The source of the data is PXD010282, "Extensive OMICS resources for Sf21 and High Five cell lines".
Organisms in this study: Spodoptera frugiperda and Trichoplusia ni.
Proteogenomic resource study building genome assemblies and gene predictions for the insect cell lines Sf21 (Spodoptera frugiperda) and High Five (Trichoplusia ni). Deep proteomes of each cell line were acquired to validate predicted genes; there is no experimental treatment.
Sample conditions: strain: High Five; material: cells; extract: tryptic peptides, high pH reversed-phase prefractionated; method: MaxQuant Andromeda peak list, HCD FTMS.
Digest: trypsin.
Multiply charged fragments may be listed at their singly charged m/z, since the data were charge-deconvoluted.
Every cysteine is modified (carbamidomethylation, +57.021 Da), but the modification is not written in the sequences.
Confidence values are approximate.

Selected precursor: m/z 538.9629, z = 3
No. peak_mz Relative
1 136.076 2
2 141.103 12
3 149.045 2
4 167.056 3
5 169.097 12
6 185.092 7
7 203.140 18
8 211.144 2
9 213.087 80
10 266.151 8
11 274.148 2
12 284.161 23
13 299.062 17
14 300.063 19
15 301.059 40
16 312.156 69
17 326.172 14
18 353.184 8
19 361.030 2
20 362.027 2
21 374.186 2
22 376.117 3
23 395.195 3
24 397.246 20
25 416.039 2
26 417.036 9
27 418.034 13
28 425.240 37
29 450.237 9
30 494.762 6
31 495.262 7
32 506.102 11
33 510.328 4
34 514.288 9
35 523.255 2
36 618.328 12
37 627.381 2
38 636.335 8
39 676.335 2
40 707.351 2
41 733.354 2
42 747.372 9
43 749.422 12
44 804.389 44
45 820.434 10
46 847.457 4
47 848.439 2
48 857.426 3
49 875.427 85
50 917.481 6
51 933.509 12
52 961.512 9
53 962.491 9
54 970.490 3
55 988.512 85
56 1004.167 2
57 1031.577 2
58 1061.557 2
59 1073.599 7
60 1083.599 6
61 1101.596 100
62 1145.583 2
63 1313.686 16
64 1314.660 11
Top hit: APPSPPAEGALLPDVIA, very strong
Molecular formula: C74H119N17O23
Precursor error: +0.2 ppm
Matched intensity: 70%
Bonds covered: 12 of 16
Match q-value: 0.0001
Species: Trichoplusia ni
Neutral mass: 1613.867 Da
Order not fixed by the main ion series: A1-P2, P6-A7, P13-D14, I16-A17
Labelled peaks: {"y2": 203.140, "y5": 514.288, "y6": 627.381, "b2": 169.097, "b3": 266.151, "b4": 353.184, "b5": 450.237, "b7": 618.328, "b8": 747.372, "b9": 804.389, "b10": 875.427, "b11": 988.512, "b12": 1101.596, "b14": 1313.686, "b10-H2O": 857.426, "b12-H2O": 1083.599, "a2": 141.103, "a12": 1073.599, "internal PS": 185.092, "internal LP": 211.144, "internal PD": 213.087, "internal PDV": 312.156, "internal LPD": 326.172, "internal PPAE": 395.195, "internal LPDV": 425.240, "internal PPAEGA": 523.255}